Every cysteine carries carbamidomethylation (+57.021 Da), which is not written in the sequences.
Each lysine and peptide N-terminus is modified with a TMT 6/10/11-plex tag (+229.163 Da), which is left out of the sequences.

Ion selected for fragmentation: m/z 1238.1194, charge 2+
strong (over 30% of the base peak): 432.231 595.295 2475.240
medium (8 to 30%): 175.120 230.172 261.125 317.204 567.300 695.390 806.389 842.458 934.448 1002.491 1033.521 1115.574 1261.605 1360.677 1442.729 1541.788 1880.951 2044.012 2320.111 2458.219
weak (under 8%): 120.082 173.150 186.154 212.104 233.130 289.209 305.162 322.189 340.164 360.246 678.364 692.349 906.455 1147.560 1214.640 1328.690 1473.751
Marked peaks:
ion	m/z
y1 +R	175.120
y2 +F	322.189
y5 +PYI	695.390
y6 +F	842.458
y7 +C	1002.491
y8 +L	1115.574
y9 +V	1214.640
y10 +N	1328.690
y11 +N	1442.729
y12 +V	1541.788
y15 +PNQ	1880.951
y16 +Y	2044.012
b1 +S	317.204
b2 +D	432.231
b3 +Y	595.295
b4 +P	692.349
b5 +N	806.389
b6 +Q	934.448
b7 +V	1033.521
b8 +N	1147.560
b9 +N	1261.605
b10 +V	1360.677
b11 +L	1473.751
y2-NH3	305.162
y5-NH3	678.364
a1	289.209
a3	567.300
a6	906.455
parent	2475.240
PN internal	212.104
YP-CO internal	233.130
YP internal	261.125
PNQ internal	340.164
imm. F	120.082
cleaved tag	230.172
Top candidate: SDYPNQVNNVLCFPYIFR - secure
PTMs: only the fixed ones
Formula: C111[13C]4H168N27[15N]O31S
Matched intensity: 92%
Backbone bonds with an ion: 15 of 17
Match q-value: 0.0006
From protein: Malic enzyme (NADP) (maeB, Q0KCX7)
Residues: 327-344
Precursor neutral mass: 2474.224 Da

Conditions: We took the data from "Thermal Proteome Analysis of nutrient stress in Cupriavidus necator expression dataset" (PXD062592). This sample is of Cupriavidus necator H16 origin. Sample conditions: strain: H16; material: cells. Digest: trypsin. The measurements were made on Q Exactive. Fragment peaks have been charge-reduced to 1+ wherever their charge could be determined.